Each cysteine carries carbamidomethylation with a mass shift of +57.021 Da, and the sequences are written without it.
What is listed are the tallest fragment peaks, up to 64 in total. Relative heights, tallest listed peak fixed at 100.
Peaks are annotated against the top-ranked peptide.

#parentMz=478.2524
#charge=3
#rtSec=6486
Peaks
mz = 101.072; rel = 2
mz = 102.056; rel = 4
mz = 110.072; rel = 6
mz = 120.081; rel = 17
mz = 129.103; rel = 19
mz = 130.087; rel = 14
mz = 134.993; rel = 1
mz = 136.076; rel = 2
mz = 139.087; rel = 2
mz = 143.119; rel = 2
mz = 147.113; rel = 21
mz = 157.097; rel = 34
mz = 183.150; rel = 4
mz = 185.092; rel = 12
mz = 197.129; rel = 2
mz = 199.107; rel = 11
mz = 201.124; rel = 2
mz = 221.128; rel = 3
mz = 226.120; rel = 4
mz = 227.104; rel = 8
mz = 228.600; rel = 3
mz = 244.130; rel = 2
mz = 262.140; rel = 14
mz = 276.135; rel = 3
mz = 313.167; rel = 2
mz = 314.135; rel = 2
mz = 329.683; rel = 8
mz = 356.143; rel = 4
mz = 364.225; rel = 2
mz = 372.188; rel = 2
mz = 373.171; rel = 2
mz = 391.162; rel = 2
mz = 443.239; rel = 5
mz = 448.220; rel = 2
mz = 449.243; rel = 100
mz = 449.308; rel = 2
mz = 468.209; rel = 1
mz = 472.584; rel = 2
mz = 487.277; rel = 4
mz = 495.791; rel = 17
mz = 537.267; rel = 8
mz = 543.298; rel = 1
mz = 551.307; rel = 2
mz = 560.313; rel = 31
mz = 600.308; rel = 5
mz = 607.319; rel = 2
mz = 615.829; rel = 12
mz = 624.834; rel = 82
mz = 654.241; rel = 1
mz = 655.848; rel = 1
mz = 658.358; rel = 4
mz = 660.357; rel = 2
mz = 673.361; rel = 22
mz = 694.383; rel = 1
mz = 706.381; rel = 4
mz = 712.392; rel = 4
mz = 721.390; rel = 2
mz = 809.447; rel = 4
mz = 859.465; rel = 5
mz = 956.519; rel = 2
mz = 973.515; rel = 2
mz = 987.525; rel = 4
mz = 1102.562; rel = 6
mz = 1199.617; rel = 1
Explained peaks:
m/z 147.113: y1 +K
m/z 262.140: y2 +D
m/z 537.267: y4 +FQ
m/z 721.390: y6 +AI
m/z 495.791: y8^2+ +LR
m/z 560.313: y9^2+ +E
m/z 624.834: y10^2+ +E
m/z 673.361: y11^2+ +P
m/z 449.243: y11^3+
m/z 185.092: b2 +SP
m/z 314.135: b3 +E
m/z 129.103: y1-H2O
m/z 130.087: y1-NH3
m/z 244.130: y2-H2O
m/z 372.188: y3-H2O
m/z 373.171: y3-NH3
m/z 487.277: y8-NH3^2+
m/z 551.307: y9-H2O^2+
m/z 615.829: y10-H2O^2+
m/z 157.097: a2
m/z 199.107: int(PE-CO)
m/z 227.104: int(PE)
m/z 276.135: int(FQ)
m/z 356.143: int(PEE)
m/z 391.162: int(FQD)
m/z 101.072: immonium Q
m/z 102.056: immonium E
m/z 120.081: immonium F
Hits:
#1 SPEELRAIFQDK | 0.99
Theoretical neutral mass: 1431.7358 Da; Matched intensity: 81%; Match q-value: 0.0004; Protein: Thiosulfate sulfurtransferase (Tst, P52196)

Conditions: Sample organism: Mus musculus. Sample details: material: primary hepatocytes; genotype: liver-specific Cluh knockout. Digestion protease: trypsin. How were the spectra acquired? On Q Exactive, using HCD.